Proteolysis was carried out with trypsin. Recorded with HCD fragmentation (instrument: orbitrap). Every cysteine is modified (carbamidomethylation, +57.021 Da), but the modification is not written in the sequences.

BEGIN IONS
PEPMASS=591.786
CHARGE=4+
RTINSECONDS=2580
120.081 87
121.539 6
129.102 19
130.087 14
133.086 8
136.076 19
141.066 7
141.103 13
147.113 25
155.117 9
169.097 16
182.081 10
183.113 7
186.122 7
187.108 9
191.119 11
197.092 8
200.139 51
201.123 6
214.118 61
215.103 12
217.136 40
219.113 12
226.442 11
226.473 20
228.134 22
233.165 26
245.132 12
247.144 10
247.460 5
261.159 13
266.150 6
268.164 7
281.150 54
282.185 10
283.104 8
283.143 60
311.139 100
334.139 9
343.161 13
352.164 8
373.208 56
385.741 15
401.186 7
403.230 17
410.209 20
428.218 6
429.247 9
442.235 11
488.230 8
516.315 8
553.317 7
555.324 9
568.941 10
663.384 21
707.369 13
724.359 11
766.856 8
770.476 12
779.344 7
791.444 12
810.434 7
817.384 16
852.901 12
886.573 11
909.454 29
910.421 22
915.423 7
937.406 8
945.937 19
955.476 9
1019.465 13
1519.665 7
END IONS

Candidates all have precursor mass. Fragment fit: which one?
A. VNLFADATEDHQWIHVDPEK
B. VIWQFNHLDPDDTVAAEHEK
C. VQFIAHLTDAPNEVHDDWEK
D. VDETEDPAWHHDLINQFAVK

Answer: A, VNLFADATEDHQWIHVDPEK.

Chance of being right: 99%
Interpreted peaks:
147.113,y1
373.208,y3
187.108,y3^2
488.230,y4
724.359,y6
766.856,y12^2
817.384,y13^2
852.901,y14^2
568.941,y14^3
910.421,y15^2
945.937,y16^2
1019.465,y17^2
214.118,b2
129.102,y1-18
130.087,y1-17
937.406,y16-17^2
197.092,b2-17
186.122,a2
334.139,internal FAD
352.164,internal HVD
120.081,imm F